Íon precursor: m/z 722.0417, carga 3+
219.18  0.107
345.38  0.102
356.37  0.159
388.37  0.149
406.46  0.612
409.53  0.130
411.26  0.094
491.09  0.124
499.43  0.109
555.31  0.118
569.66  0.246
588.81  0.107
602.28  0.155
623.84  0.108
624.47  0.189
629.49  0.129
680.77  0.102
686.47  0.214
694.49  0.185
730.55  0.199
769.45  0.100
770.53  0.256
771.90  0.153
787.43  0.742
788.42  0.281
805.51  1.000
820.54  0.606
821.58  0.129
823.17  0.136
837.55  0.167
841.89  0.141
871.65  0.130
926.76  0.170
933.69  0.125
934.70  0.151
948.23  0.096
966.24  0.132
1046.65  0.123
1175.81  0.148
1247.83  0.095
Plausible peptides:
- [+304.2054]-TPM[+15.9949]GLLLEALGQEQEAGS (90%)
Elemental formula: C85[13C]7H154N23[15N]O33S
Theoretical neutral mass: 2163.1036 Da
Intensity explained: 55%
Bond coverage: 9 of 17
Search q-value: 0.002
Source protein: PRA1 family protein (Praf2, A0A0G2JTX2)
Position in protein: 161-178
Order taken from the database: P2-L5, G11-E13, Q14-E15, A16-S18
Annotated peaks: 805.51: y8 | 787.43: y8-18 | 406.46: b1 | 820.54: b5 | 788.42: y8-18 M+1 | 837.55: b13(2+) | 602.28: y6-18 | 1175.81: b8 | 966.24: b15(2+) | 821.58: b5 M+1 | 933.69: b6 | 491.09: y5 | 1046.65: b7 | 623.84: b9(2+) | 680.77: b10(2+)

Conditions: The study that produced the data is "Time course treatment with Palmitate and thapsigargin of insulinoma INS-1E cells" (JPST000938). The sample comes from Rattus rattus. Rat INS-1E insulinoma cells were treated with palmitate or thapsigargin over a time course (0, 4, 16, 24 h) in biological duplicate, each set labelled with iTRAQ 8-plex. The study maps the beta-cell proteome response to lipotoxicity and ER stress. The sample: material: INS-1E insulinoma cells; strain: INS-1E. The digestion used trypsin. Note that the data were acquired on LTQ Orbitrap Velos with CID fragmentation. Low-resolution MS/MS; allow 0.5 m/z on fragment masses.